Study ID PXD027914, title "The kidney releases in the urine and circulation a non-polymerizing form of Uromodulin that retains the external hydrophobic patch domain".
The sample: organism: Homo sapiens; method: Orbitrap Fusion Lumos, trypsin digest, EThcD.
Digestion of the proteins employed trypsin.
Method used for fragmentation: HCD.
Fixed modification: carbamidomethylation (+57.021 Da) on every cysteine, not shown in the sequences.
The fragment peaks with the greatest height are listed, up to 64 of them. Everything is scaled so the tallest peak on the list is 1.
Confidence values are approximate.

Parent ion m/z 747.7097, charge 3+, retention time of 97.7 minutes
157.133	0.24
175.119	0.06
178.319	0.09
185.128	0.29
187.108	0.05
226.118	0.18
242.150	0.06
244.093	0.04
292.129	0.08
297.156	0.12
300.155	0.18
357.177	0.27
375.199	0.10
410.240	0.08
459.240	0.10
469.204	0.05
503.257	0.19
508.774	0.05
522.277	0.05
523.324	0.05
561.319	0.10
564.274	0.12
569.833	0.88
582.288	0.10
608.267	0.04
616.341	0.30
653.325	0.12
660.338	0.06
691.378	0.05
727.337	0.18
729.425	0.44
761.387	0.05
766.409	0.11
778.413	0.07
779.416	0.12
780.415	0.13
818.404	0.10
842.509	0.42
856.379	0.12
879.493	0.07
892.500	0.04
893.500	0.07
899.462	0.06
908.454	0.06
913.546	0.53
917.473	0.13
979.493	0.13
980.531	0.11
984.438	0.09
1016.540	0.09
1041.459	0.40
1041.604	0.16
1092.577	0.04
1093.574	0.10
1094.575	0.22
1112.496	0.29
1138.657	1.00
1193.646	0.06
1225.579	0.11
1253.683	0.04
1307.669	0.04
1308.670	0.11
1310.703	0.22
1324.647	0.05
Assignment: YQASGTPLVVIAGQEYGTGSSR
Match probability: 99%
Modified residues: none; Chemical formula: C97H153N27O34; Monoisotopic mass: 2240.1073 Da; Precursor mass error: -0.0 ppm; Explained intensity: 19%; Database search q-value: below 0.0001; Neutral mass: 2240.107 Da
Marked peaks:
157.133	0.24 "?"
175.119	0.06 "y1+"
178.319	0.09 "?"
185.128	0.29 "?"
187.108	0.05 "?"
226.118	0.18 "?"
242.150	0.06 "?"
244.093	0.04 "?"
292.129	0.08 "b2+"
297.156	0.12 "?"
300.155	0.18 "?"
357.177	0.27 "?"
375.199	0.10 "?"
410.240	0.08 "?"
459.240	0.10 "?"
469.204	0.05 "?"
503.257	0.19 "?"
508.774	0.05 "?"
522.277	0.05 "?"
523.324	0.05 "?"
561.319	0.10 "?"
564.274	0.12 "y6+"
569.833	0.88 "?"
582.288	0.10 "?"
608.267	0.04 "b6+"
616.341	0.30 "?"
653.325	0.12 "?"
660.338	0.06 "?"
691.378	0.05 "?"
727.337	0.18 "y7+"
729.425	0.44 "?"
761.387	0.05 "?"
766.409	0.11 "?"
778.413	0.07 "?"
779.416	0.12 "?"
780.415	0.13 "?"
818.404	0.10 "b8+"
842.509	0.42 "?"
856.379	0.12 "y8+"
879.493	0.07 "?"
892.500	0.04 "?"
893.500	0.07 "?"
899.462	0.06 "b9-H2O+"
908.454	0.06 "?"
913.546	0.53 "?"
917.473	0.13 "b9+"
979.493	0.13 "?"
980.531	0.11 "?"
984.438	0.09 "y9+"
1016.540	0.09 "b10+"
1041.459	0.40 "y10+"
1041.604	0.16 "?"
1092.577	0.04 "?"
1093.574	0.10 "?"
1094.575	0.22 "?"
1112.496	0.29 "y11+"
1138.657	1.00 "?"
1193.646	0.06 "?"
1225.579	0.11 "y12+"
1253.683	0.04 "?"
1307.669	0.04 "?"
1308.670	0.11 "?"
1310.703	0.22 "?"
1324.647	0.05 "y13+"
Probable second peptide in the scan: LAGDPQALLLQAER [z=2] - b2+ 185.13, b3+ 242.15, b4+ 357.18, y3+ 375.20, y4+ 503.26, b6+ 582.29, y5+ 616.34, b7+ 653.33, y6+ 729.43, b8+ 766.41, y7+ 842.51, b9+ 879.49, y8+ 913.55, y9+ 1041.60, y10+ 1138.66, y11+ 1253.68, y12+ 1310.70